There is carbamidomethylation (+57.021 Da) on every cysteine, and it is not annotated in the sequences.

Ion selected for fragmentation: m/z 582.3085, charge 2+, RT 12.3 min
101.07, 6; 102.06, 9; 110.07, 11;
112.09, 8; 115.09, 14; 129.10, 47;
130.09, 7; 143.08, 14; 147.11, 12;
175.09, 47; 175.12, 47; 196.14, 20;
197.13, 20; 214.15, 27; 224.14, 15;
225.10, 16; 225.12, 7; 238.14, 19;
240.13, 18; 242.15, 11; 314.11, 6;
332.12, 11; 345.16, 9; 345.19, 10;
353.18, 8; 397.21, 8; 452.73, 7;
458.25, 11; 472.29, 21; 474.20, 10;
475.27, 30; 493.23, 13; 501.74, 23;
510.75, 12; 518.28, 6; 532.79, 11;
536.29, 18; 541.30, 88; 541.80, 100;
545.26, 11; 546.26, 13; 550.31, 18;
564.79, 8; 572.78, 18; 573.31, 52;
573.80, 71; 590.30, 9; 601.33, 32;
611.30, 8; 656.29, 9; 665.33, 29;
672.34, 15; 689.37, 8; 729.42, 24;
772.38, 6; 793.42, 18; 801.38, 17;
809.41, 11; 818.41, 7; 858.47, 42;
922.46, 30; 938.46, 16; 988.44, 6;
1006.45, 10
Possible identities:
1. QLEKETLM[+15.9949]R, confident
Modified residues: oxidation on M8; Error: +0.7 ppm; Share of listed intensity explained: 37%; Cleavages seen: 6 of 8; Source protein: Lamin-B2 (LMNB2, Q03252)
Annotated peaks:
101.07 → a(1)
102.06 → imm(E)
112.09 → imm(R-17)
175.12 → y(1)
214.15 → a(2)
224.14 → b(2)-18
225.12 → b(2)-17
242.15 → b(2)
353.18 → b(3)-18
397.21 → y(6)^2+
452.73 → y(7)-18^2+
472.29 → y(4)-64
518.28 → y(8)^2+
536.29 → y(4)
550.31 → precursor-64^2+
573.80 → precursor-17^2+
601.33 → y(5)-64
611.30 → b(5)-17
665.33 → y(5)
729.42 → y(6)-64
793.42 → y(6)
858.47 → y(7)-64
922.46 → y(7)

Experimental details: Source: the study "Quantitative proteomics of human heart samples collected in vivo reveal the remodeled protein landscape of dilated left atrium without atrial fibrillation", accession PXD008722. Species sampled: Homo sapiens. Sample details: material: right atrium biopsy; clinical group: mitral valve regurgitation; fraction: 10. Proteins were cut into peptides with trypsin. The instrument was Q Exactive, and the fragmentation method was HCD.